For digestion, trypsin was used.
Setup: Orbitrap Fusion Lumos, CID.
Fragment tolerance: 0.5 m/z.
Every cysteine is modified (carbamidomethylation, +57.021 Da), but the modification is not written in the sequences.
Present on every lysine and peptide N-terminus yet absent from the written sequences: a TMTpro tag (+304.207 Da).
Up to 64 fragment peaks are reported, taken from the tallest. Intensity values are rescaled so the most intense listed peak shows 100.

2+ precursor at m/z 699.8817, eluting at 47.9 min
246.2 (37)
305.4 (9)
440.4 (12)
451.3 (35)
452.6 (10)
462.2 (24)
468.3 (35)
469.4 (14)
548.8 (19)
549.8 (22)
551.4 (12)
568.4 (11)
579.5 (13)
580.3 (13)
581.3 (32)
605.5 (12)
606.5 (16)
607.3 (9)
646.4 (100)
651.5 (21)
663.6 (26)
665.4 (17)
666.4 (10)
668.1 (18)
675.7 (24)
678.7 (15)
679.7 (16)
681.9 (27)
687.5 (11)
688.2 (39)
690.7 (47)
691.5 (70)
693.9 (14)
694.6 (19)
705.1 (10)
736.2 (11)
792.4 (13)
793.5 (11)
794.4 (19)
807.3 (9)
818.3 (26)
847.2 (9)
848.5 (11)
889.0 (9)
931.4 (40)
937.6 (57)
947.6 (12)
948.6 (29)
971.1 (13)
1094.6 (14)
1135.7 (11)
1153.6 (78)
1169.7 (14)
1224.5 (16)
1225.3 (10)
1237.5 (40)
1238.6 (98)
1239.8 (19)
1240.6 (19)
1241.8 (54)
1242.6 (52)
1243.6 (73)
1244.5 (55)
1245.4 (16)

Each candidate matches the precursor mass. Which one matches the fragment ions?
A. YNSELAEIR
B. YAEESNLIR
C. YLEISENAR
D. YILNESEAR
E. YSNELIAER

D, sequence YILNESEAR.

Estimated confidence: 99%
Fragment matches:
mz,ion
246.2,y2
462.2,y4
818.3,y7
931.4,y8
468.3,b1
581.3,b2
694.6,b3
937.6,b5
1153.6,b7
1224.5,b8
1135.7,b7-H2O
440.4,a1
690.7,p-H2O++
469.4,b1 isotope